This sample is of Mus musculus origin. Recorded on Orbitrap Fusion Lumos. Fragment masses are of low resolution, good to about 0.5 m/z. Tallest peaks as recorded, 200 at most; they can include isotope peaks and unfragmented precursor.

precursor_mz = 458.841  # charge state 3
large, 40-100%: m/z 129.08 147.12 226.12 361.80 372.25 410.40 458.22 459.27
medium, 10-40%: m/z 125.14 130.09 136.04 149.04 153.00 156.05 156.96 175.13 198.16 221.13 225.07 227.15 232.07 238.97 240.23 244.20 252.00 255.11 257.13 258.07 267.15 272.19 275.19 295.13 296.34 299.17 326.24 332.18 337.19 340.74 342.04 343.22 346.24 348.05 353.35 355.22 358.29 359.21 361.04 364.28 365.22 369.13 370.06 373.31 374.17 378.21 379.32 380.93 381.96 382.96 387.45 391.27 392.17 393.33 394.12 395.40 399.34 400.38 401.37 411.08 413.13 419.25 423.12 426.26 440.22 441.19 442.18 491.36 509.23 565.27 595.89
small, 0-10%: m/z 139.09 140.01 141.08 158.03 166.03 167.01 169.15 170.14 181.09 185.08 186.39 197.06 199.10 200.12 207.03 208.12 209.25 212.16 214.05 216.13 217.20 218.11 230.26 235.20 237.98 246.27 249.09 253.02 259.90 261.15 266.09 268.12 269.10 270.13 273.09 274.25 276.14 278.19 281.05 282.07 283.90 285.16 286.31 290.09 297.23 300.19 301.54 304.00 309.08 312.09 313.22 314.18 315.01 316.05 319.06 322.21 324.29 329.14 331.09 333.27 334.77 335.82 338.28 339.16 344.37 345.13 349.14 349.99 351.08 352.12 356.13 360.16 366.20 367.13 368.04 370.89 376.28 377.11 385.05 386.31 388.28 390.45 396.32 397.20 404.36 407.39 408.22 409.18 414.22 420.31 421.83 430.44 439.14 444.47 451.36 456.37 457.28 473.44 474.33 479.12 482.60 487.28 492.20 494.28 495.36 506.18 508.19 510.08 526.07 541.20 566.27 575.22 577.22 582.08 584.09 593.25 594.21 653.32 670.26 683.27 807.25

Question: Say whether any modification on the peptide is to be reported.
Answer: Yes. Reportable: phosphorylation on S1 and phosphorylation on S3.

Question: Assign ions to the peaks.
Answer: 129.08 -> y1-H2O, 147.12 -> y1, 198.16 -> b2-H3PO4, 275.19 -> y2, 372.25 -> y3, 373.31 -> y3 iso1, 399.34 -> y7 2+, 410.40 -> b10 3+, 491.36 -> y4-H2O or y9-H3PO4 2+, 509.23 -> y4, 510.08 -> y4 iso1, 683.27 -> y6

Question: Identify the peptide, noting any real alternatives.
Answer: S[Phospho]KS[Phospho]DNSSHPQK
Match confidence: fairly high, 85%
Competing matches: S[Phospho]KSDNS[Phospho]SHPQK, very low, 5%
The site of the modification is ambiguous.

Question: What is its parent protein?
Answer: Sphingosine 1-phosphate receptor 1 (S1pr1, O08530), residues 353 to 363.

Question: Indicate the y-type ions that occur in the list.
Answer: y1, y2, y3, y4, y6 and y7.

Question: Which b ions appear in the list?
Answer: b10.